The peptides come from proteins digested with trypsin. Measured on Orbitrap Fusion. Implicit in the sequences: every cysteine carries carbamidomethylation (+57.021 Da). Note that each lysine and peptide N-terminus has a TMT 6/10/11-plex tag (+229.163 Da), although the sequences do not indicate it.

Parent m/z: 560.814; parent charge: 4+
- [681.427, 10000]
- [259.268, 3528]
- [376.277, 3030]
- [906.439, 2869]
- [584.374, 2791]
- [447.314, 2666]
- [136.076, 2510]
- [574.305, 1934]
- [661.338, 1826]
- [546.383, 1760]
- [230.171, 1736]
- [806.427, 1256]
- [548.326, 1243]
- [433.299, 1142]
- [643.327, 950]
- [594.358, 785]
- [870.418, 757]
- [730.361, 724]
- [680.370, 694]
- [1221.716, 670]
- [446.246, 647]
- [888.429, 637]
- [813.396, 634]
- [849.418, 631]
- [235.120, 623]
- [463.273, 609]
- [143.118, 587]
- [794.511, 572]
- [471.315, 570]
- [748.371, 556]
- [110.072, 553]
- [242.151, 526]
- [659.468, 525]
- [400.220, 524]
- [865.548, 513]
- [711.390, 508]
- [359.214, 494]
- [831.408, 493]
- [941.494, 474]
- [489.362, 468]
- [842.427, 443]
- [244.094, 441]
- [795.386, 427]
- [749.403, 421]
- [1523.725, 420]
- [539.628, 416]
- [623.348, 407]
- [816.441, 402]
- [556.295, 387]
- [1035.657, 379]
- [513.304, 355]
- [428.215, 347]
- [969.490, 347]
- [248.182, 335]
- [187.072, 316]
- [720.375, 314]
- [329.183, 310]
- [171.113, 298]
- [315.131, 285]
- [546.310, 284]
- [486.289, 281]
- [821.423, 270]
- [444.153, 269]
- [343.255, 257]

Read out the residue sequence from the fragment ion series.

The uncharged mass of the precursor at m/z 560.814 (4+) is 2239.227 Da.

y series read C-terminus first; origin at water plus a proton (19.018):
y1 376.277: +357.259 = K(+229.16)
y2 447.314: +71.037 = A
y3 584.374: +137.060 = H
y4 681.427: +97.053 = P
y5 794.511: +113.084 = L/I
y6 865.548: +71.037 = A
y8 1035.657: +170.109 = a gap consistent with A + V, or G + L/I
y10 1221.716: +186.059 = a gap consistent with A + D, or E + G
MH+ minus the last y ion: 1018.52 = a gap, left open

b ladder, read from the N-terminal end, beginning with a proton (1.007):
b1 359.214: +358.207 = E with the terminal +229.16
b2 446.246: +87.032 = S
b3 574.305: +128.059 = Q
b4 661.338: +87.033 = S
b5 748.371: +87.033 = S
b6 849.418: +101.047 = T
b7 906.439: +57.021 = G

Joining the ladders at b 906.439 and y 1221.716: 113.09 = L/I

From these steps alone: ESQSSTGL(186.059 Da)(170.109 Da)ALPHAK. L is written for L/I.

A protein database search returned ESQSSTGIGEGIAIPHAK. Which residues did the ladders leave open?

186.059 Da is GE, whose residues add up to 186.064.
170.109 Da is GI, whose residues add up to 170.106.
Total: 2239.221 Da calculated, 2239.227 Da from the precursor.

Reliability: 99%
What each peak is:
376.277 y1 +K
447.314 y2 +A
584.374 y3 +H
681.427 y4 +P
794.511 y5 +I
865.548 y6 +A
1035.657 y8 +GI
1221.716 y10 +GE
359.214 b1 +E
446.246 b2 +S
574.305 b3 +Q
661.338 b4 +S
748.371 b5 +S
849.418 b6 +T
906.439 b7 +G
556.295 b3-H2O
643.327 b4-H2O
730.361 b5-H2O
831.408 b6-H2O
888.429 b7-H2O
546.310 a3
720.375 a5
821.423 a6
143.118 internal-GI-CO
171.113 internal-GI
187.072 internal-GE
235.120 internal-PH
242.151 internal-GIA
244.094 internal-GEG
329.183 internal-TGIG
110.072 immonium H
230.171 intact tag